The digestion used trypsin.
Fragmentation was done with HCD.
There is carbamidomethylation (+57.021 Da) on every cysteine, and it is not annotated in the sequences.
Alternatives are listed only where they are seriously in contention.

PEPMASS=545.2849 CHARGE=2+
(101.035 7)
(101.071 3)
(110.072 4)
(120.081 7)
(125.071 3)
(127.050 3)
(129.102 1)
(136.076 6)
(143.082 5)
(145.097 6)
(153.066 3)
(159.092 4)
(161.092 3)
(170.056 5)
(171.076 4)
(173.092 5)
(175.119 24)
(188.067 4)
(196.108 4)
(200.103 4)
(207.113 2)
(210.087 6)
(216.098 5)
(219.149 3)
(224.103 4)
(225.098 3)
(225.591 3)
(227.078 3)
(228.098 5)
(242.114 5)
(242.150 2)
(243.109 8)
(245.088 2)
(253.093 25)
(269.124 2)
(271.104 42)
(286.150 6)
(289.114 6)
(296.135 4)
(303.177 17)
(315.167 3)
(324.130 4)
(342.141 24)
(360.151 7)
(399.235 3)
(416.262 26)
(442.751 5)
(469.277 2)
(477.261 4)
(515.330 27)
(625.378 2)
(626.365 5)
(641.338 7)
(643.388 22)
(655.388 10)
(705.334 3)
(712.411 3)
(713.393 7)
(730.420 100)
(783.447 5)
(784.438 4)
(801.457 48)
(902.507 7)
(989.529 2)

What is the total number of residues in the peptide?
Its length is 10 residues.

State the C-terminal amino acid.
R, that is, arginine.

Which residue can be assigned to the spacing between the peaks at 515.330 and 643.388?
Spacing 128.058 -> glutamine (Q), residue mass 128.059.

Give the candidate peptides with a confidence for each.
[Carbamyl]-GSTASQVLQR
Reliability: 0.90

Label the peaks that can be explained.
101.035 = b1, 101.071 = imm Q, 145.097 = int. TA-CO, 170.056 = b2-H2O, 173.092 = int. TA, 175.119 = y1, 188.067 = b2, 216.098 = int. SQ, 242.150 = int. LQ, 271.104 = b3-H2O, 286.150 = y2-NH3, 289.114 = b3, 303.177 = y2, 315.167 = int. SQV, 342.141 = b4-H2O, 360.151 = b4, 399.235 = y3-NH3, 416.262 = y3, 442.751 = y8-H2O(2+), 469.277 = int. QVLQ, 515.330 = y4, 626.365 = y5-NH3, 643.388 = y5, 712.411 = y6-H2O, 713.393 = y6-NH3, 730.420 = y6, 783.447 = y7-H2O, 784.438 = y7-NH3, 801.457 = y7, 902.507 = y8, 989.529 = y9

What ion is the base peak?
The m/z 730.420 peak is y6, meaning the last 6 residues (SQVLQR), charge 1+.

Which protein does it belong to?
Solute carrier family 25 member 3 (Slc25a3, Q8VEM8), residues 291 to 300.

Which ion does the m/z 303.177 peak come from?
Identity of m/z 303.177: y2 - the last 2 residues (QR), charge 1+.